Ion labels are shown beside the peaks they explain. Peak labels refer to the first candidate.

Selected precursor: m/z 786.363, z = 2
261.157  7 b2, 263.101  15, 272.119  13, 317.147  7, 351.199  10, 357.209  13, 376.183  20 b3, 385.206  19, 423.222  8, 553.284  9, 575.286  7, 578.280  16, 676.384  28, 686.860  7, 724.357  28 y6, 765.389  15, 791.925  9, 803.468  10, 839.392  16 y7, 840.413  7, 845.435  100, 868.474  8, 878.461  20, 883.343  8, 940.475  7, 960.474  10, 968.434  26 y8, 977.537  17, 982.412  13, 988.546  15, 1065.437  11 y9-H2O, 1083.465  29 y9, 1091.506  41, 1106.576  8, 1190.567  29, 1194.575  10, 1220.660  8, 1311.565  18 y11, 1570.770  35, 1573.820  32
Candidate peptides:
  LFDLDEDGYVTER: 0.99
Elemental formula: C69H102N16O26 | Calculated mass: 1570.7151 Da | Matched intensity: 22% | Bonds covered: 6 of 12 | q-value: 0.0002 | Species: Mus musculus | Order not fixed by the main ion series: L1-F2, G8-R13

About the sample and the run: Sampled organism(s): Mus musculus. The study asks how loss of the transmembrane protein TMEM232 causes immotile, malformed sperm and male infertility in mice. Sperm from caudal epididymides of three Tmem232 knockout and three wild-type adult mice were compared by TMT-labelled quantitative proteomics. Experimental condition: material: sperm from caudal epididymis; time: 8 weeks old; multiplexed genotypes: Tmem232 knockout and wild type. Digestion: trypsin. Acquisition instrument: timsTOF Pro. Fragments with a clear isotope pattern were recalculated as singly charged ions.